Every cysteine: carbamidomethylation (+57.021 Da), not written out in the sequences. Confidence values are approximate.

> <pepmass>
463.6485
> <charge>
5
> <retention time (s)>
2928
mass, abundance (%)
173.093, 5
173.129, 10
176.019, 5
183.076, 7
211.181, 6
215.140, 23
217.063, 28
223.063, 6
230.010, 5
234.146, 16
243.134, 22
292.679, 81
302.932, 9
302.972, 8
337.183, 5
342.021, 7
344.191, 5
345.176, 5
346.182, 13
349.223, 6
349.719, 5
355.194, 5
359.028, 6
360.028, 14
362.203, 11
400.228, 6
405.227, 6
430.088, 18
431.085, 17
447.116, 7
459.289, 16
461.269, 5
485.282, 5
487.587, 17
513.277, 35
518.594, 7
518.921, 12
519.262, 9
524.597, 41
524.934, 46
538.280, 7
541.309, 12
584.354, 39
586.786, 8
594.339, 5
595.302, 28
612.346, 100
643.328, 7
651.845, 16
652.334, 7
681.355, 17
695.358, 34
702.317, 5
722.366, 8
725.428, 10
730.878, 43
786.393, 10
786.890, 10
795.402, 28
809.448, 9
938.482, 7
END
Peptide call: AIRDGVIEASINHEKGYVQSK
Est. probability: 99%
PTMs: none
Monoisotopic mass: 2313.2077 Da
Precursor mass error: -0.7 ppm
Bond coverage: 14 of 20
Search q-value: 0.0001
Protein's organism: Homo sapiens
Residues the ladder does not order: A1-G5, G16-Y17, S20-K21
Annotated peaks: 173.093 is y3-NH3++; 215.140 is int IE-CO; 234.146 is y2; 243.134 is int IE; 344.191 is y3-H2O; 345.176 is y3-NH3; 362.203 is y3; 405.227 is y7++; 461.269 is y4; 485.282 is a5; 487.587 is y13+++; 513.277 is b5; 538.280 is y9++; 584.354 is a6; 586.786 is y10-NH3++; 594.339 is b6-H2O; 595.302 is y10++; 612.346 is b6; 643.328 is y11-NH3++; 651.845 is y11++; 681.355 is y6; 695.358 is y12++; 722.366 is y13-NH3++; 725.428 is b7; 730.878 is y13++; 786.393 is y14-H2O++; 786.890 is y14-NH3++; 795.402 is y14++; 809.448 is y7; 938.482 is y8

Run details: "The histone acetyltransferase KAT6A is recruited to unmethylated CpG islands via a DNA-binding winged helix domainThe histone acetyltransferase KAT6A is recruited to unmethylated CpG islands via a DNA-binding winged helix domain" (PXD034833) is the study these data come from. Sample species: Homo sapiens. Digestion protease: trypsin. Acquisition: HCD on Q Exactive HF.